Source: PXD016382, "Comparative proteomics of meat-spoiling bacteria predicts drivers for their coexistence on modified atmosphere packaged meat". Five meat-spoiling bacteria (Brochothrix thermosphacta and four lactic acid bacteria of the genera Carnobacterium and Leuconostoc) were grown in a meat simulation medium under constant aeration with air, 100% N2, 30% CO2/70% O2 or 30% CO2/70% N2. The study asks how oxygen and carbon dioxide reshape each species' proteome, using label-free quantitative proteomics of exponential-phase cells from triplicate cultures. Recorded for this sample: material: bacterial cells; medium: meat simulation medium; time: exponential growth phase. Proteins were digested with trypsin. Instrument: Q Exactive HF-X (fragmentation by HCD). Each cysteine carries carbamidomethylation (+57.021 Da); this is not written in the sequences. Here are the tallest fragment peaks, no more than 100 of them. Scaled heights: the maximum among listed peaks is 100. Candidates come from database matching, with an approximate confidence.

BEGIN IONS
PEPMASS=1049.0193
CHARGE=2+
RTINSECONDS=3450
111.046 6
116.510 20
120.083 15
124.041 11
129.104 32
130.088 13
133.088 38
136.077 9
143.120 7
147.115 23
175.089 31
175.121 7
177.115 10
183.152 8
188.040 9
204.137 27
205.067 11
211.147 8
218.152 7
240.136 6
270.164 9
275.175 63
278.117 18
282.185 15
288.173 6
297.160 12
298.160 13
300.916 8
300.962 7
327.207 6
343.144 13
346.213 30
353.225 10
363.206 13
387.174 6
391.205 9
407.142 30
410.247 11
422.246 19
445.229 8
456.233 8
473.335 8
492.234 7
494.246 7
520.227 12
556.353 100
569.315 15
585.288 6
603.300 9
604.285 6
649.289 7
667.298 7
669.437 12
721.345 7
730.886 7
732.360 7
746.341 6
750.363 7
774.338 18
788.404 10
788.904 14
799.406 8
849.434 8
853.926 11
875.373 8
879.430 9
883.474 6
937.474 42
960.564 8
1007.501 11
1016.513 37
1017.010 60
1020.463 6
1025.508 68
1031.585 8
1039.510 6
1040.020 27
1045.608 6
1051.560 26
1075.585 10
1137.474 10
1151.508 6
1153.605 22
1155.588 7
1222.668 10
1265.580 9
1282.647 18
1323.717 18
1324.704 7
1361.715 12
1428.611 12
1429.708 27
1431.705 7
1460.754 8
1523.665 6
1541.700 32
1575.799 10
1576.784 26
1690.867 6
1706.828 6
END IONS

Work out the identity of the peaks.
147.115 -> y(1), 204.137 -> y(2), 275.175 -> y(3), 346.213 -> y(4), 556.353 -> y(6), 669.437 -> y(7), 960.564 -> y(9), 1075.585 -> y(10), 1222.668 -> y(11), 1323.717 -> y(12), 1460.754 -> y(13), 730.886 -> y(13)(2+), 1575.799 -> y(14), 788.404 -> y(14)(2+), 1706.828 -> y(15), 853.926 -> y(15)(2+), 278.117 -> b(3), 391.205 -> b(4), 774.338 -> b(7), 875.373 -> b(8), 1137.474 -> b(10), 1428.611 -> b(12), 1541.700 -> b(13), 129.104 -> y(1)-H2O, 130.088 -> y(1)-NH3, 1523.665 -> b(13)-H2O, 363.206 -> a(4), 746.341 -> a(7), 1040.020 -> parent-H2O(2+), 282.185 -> internal PLA, 353.225 -> internal PLAA, 410.247 -> internal PLAAG, 120.083 -> imm F, 136.077 -> imm Y, 788.904 -> y(14)(2+) M+1

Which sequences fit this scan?
- GYGIMN[+0.9840]HTFDQYLPLAAGK (very high, 99%)

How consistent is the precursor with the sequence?
Theoretical m/z 1049.0091; mass error +9.7 ppm.

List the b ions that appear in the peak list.
b3, b4, b7, b8, b10, b12 and b13.